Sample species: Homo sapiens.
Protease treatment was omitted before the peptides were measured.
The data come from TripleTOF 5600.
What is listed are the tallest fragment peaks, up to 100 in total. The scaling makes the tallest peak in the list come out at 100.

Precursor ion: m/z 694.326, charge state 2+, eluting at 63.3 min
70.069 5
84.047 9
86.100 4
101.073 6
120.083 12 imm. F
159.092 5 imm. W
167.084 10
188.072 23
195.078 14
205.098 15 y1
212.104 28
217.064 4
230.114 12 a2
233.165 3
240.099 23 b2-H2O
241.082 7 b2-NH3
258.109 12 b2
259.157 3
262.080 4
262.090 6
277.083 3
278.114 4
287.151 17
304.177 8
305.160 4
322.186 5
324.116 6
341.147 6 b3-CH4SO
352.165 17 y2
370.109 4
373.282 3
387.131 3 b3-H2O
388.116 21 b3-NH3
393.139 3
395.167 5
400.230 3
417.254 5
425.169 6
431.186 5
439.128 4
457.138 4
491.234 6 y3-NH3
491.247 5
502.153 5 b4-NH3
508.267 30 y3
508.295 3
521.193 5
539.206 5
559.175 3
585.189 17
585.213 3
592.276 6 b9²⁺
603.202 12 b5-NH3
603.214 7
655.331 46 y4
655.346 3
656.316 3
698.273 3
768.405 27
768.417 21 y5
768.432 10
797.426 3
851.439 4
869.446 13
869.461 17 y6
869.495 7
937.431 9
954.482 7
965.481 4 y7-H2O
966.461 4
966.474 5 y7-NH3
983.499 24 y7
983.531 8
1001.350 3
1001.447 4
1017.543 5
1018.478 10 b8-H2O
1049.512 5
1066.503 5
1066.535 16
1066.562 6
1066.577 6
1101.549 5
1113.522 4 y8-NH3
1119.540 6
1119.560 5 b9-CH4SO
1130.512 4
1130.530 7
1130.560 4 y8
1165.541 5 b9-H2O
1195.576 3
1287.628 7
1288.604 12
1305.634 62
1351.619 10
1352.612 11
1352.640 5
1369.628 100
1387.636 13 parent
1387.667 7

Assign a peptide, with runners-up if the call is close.
QEM(+15.99)NTLFRFW, almost certain

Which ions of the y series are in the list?
y1, y2, y3, y4, y5, y6, y7 and y8.

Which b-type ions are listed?
b2 and b9.